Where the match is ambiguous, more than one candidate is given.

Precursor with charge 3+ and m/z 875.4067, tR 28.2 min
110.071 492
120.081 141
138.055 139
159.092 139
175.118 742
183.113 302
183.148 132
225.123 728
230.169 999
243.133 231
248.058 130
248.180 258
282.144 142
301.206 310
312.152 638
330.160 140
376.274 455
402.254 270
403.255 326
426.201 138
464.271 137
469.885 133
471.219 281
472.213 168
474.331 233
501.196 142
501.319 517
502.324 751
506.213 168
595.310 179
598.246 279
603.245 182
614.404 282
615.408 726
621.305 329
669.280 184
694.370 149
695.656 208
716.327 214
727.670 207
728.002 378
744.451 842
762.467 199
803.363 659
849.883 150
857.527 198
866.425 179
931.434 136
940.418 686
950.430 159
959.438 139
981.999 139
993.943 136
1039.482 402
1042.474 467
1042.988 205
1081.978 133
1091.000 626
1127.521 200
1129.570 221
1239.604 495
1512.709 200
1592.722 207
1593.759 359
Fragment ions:
175.12 y1
472.21 y3
603.25 y4
716.33 y5
803.36 y6
940.42 y7
1039.48 y8
1239.60 y10
1512.71 y12
849.88 y14²⁺
950.43 y16²⁺
993.94 y17²⁺
1042.47 y18²⁺
1091.00 y19²⁺
243.13 b2
330.16 b3
1081.98 y19-H2O²⁺
225.12 b2-H2O
312.15 b3-H2O
426.20 b4-H2O
282.14 internal PPS
598.25 internal PPSSND
110.07 H immonium
Best candidate: (ac)-SISNPPSSNDAC(cam)LSIVHSLMC(cam)HR, 0.99
Mods: acetylation on the N-terminus, carbamidomethylation on C12 and carbamidomethylation on C21
Molecular formula: C107H174N34O37S3
Monoisotopic mass: 2623.1941 Da
Explained intensity: 41%
Cleavages seen: 16 of 22
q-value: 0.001
Observed mass: 2623.198 Da
Order taken from the database: S1-I2, S8-N9, D10-A11, C12-L13, S14-I15, C21-H22

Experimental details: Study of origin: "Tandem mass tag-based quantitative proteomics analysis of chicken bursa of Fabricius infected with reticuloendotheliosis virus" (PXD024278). Sample organism: Gallus gallus. The sample: strain: specific-pathogen-free chicken; material: bursa of Fabricius; fraction: 8. The protein sample was treated with trypsin for digestion. Mass spectrometer Q Exactive Plus, fragmentation HCD.